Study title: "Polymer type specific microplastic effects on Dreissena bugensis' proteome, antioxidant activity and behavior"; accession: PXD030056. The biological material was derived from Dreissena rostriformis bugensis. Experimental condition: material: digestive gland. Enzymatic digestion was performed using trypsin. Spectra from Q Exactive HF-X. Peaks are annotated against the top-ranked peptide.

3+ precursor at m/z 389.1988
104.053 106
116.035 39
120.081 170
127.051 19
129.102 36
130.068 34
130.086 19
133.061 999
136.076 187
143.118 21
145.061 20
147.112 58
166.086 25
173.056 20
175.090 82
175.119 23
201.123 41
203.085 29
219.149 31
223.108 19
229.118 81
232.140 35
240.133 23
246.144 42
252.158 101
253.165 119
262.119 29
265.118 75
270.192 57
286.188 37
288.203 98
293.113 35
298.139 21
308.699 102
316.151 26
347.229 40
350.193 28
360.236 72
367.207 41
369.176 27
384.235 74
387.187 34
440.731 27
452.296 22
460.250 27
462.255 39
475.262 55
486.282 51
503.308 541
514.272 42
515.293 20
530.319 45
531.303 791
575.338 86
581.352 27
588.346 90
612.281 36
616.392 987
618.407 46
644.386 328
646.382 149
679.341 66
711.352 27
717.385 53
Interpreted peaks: 147.112 [y1 +K], 360.236 [y3 +GR], 475.262 [y4 +D], 588.346 [y5 +L], 717.385 [y6 +E], 440.731 [y7++ +Y], 173.056 [b2 +DG], 129.102 [y1-H2O], 130.086 [y1-NH3], 286.188 [y2-NH3], 350.193 [y6-H2O++], 145.061 [a2], 136.076 [immonium Y]
ID: DGLYELDGRK
Conf.: fairly high, 90%
Competing matches: -
Modifications: none
Monoisotopic mass: 1164.5775 Da
Mass error: -2.5 ppm
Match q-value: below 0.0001
From protein: Ubiquitin carboxyl-terminal hydrolase (DPMN_104498, A0A9D4HD88)
Stretches of unproven order: D1-G2, G8-R9